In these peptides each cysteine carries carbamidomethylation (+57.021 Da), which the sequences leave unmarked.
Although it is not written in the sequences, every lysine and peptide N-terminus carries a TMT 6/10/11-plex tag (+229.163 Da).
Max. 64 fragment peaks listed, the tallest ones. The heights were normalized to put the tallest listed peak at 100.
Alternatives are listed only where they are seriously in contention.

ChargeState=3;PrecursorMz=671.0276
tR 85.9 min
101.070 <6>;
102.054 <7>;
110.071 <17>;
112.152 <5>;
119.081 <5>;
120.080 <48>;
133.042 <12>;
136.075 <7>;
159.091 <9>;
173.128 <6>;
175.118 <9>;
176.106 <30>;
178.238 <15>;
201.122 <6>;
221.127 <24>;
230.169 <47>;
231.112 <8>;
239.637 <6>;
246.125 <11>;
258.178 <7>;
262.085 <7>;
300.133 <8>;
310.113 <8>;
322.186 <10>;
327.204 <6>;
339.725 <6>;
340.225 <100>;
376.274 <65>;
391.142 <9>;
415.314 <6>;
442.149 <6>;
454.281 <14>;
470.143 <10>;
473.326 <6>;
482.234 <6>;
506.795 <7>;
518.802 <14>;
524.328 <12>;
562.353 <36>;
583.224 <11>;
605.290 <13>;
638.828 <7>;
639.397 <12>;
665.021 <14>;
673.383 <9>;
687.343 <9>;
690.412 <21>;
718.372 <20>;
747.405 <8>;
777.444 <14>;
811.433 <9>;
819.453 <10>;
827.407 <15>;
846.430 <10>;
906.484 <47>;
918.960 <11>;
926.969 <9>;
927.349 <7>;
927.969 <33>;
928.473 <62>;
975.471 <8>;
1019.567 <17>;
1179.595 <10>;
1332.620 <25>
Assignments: {"y1+ +K": 376.274, "y3++ +FR": 340.225, "y5++ +LD": 454.281, "y6++ +E": 518.802, "y10++": 747.405, "y11++ +Q": 811.433, "b3+ +CQS": 605.290, "b4+ +L": 718.372, "b5+ +Q": 846.430, "b6+ +E": 975.471, "b9+ +ELD": 1332.620, "y2-NH3++": 258.178, "y4-NH3+": 777.444, "y6-NH3+": 1019.567, "y8-NH3++": 638.828, "p-H2O+++": 665.021, "Q immonium": 101.070, "E immonium": 102.054, "F immonium": 120.080, "C(cam) immonium": 133.042, "tag ion": 230.169}
Best candidate: CQSLQEELDFRK, 99%
Elemental formula: C81[13C]8H145N21[15N]2O27S | Theoretical neutral mass: 2010.0610 Da | Share of listed intensity explained: 45% | Stretches of unproven order: L8-D9, F10-R11

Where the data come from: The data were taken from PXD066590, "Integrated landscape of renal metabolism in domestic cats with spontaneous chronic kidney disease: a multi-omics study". Species sampled: Felis catus. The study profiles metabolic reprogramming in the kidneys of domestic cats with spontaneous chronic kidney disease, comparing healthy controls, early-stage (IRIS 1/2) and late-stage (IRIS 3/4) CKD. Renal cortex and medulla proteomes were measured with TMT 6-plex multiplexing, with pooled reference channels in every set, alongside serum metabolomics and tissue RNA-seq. The sample: material: kidney cortex. Peptides were generated by digestion with trypsin. Instrument of acquisition: Orbitrap Fusion Lumos.